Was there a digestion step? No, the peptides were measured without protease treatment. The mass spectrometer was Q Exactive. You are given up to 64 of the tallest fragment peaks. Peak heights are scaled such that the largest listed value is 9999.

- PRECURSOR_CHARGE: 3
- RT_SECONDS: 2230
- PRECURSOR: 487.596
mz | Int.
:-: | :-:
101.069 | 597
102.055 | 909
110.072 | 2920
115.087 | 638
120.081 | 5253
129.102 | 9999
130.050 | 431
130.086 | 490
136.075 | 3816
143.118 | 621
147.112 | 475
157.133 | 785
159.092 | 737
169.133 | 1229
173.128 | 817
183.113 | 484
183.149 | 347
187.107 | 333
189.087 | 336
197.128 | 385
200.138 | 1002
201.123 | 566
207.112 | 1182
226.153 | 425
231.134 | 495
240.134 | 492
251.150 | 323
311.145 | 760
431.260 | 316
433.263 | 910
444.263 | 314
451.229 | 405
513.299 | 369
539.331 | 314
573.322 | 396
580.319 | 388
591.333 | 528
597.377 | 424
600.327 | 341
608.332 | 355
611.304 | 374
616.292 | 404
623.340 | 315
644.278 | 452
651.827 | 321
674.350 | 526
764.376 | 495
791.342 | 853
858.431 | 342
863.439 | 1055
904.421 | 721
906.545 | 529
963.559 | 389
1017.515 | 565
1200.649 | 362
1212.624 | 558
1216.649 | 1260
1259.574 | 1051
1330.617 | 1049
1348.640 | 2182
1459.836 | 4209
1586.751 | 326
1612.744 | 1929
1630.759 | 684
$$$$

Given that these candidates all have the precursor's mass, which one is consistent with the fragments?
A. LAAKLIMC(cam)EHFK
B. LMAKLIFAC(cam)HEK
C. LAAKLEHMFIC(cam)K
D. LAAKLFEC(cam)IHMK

Option: B; peptide: LMAKLIFAC(cam)HEK.

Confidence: high
Explained peaks:
102.055	Imm-E
110.072	Imm-H
120.081	Imm-F
129.102	y1-H2O
130.086	y1-NH3
147.112	y1
207.112	y3²⁺
444.263	b4
539.331	b5-H2O
573.322	y9²⁺
600.327	y10-NH3²⁺
644.278	y5
674.350	y11²⁺
791.342	y6
904.421	y7
1017.515	y8
1216.649	y10